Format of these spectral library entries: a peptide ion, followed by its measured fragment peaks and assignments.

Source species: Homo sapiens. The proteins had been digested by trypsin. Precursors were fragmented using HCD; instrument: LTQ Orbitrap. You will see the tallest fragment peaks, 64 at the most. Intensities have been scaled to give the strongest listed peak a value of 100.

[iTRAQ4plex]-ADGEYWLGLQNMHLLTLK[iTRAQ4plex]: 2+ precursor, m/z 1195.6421
-----
101.087 ... 9
103.054 ... 7
103.296 ... 5
110.071 ... 19 imm(H)
120.081 ... 22
129.066 ... 5
130.064 ... 15
132.080 ... 10
136.075 ... 14 imm(Y)
138.054 ... 11
144.080 ... 6
145.108 ... 18 cleaved tag
148.881 ... 17
153.065 ... 6
155.081 ... 5
159.091 ... 9 imm(W)
167.081 ... 9
167.092 ... 10
181.096 ... 8
193.097 ... 5
197.128 ... 5
213.086 ... 5
216.146 ... 9 b1
224.103 ... 6
246.193 ... 6
251.150 ... 5 internal HL
291.215 ... 62 y1
331.174 ... 35 b2
346.223 ... 6
380.602 ... 8
388.195 ... 14 b3
388.267 ... 9
404.300 ... 41 y2
430.239 ... 6
453.203 ... 5
489.243 ... 33 a4
505.348 ... 44 y3
517.238 ... 100 b4
600.420 ... 6 y4-H2O
618.430 ... 33 y4
624.289 ... 5
652.307 ... 24 a5
680.301 ... 81 b5
707.707 ... 6
731.516 ... 11 y5
794.389 ... 5
795.405 ... 5
807.074 ... 5
823.393 ... 6
838.388 ... 6 a6
839.392 ... 6 a6 isotope
866.376 ... 7 b6
985.035 ... 5
1057.272 ... 5
1108.662 ... 5
1242.389 ... 5
1315.681 ... 5
1319.819 ... 5
1326.471 ... 5
1340.936 ... 5
1532.471 ... 5
1551.433 ... 6
1626.492 ... 5
1705.281 ... 5
-----
How sure: almost certain, 99%

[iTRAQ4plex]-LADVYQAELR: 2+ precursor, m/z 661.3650
-----
100.084 ... 2
101.088 ... 10
103.054 ... 3
110.071 ... 2
112.087 ... 2 imm(R-NH3)
119.049 ... 1
120.081 ... 5
127.086 ... 1
129.066 ... 1
130.065 ... 1
130.097 ... 2
132.081 ... 1
136.076 ... 11 imm(Y)
141.066 ... 1
141.102 ... 2
145.109 ... 17 cleaved tag
155.081 ... 3
156.113 ... 6
158.092 ... 6 y1-NH3
173.532 ... 2
175.119 ... 13 y1
181.061 ... 1
197.128 ... 2
229.155 ... 2
230.198 ... 3 a1
253.165 ... 2
258.193 ... 5 b1
271.176 ... 6 y2-NH3
288.203 ... 26 y2
291.215 ... 12
292.130 ... 2 internal YQ
329.230 ... 5 b2
346.256 ... 3
348.237 ... 2
372.274 ... 2
378.247 ... 2
388.268 ... 3
390.282 ... 1
402.247 ... 2
404.300 ... 2
417.246 ... 2 y3
432.256 ... 1
444.257 ... 100 b3
488.282 ... 7 y4
497.284 ... 2
515.269 ... 1
515.331 ... 4 a4
543.325 ... 15 b4
598.331 ... 3 y5-H2O
599.319 ... 2 y5-NH3
616.341 ... 8 y5
628.342 ... 4
652.357 ... 2 parent-H2O^2+
652.856 ... 2 parent-NH3^2+
678.395 ... 2 a5
706.390 ... 6 b5
723.413 ... 2
779.405 ... 15 y6
834.447 ... 3 b6
878.471 ... 12 y7
993.500 ... 2 y8
1034.524 ... 2 b8
1064.535 ... 5 y9
1177.620 ... 2
-----
How sure: almost certain, 99%

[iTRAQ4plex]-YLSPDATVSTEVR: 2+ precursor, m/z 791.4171
-----
101.088 ... 26
110.071 ... 8
120.081 ... 22
127.086 ... 11
130.065 ... 15
132.080 ... 9
136.075 ... 12 imm(Y)
141.102 ... 9
143.082 ... 36
145.108 ... 78 cleaved tag
153.065 ... 9
155.082 ... 13
158.092 ... 12 y1-NH3
167.081 ... 10
169.097 ... 12
171.076 ... 44
175.119 ... 26 y1
211.108 ... 12
213.087 ... 13
246.158 ... 9
254.113 ... 9
268.129 ... 9
274.187 ... 34 y2
280.177 ... 9 a1
291.217 ... 82
308.173 ... 23 b1
348.239 ... 30
362.253 ... 10
388.268 ... 10
402.250 ... 14
404.302 ... 11
417.221 ... 9
421.257 ... 12 b2
429.260 ... 9
449.285 ... 16
459.234 ... 13
466.767 ... 11
474.232 ... 24
475.301 ... 12
477.280 ... 16
480.294 ... 17 a3
490.278 ... 100 b3-H2O
504.260 ... 12
508.288 ... 26 b3
516.256 ... 19
516.329 ... 59
530.306 ... 14
551.370 ... 8
588.314 ... 11
591.312 ... 15 y5
613.310 ... 9
628.838 ... 12
651.312 ... 8
664.345 ... 22
718.424 ... 9
720.367 ... 14 b5
730.422 ... 11
749.393 ... 13
759.433 ... 13
759.932 ... 20
782.913 ... 9
783.368 ... 13
862.462 ... 18 y8
1074.545 ... 11 y10
-----
How sure: almost certain, 99%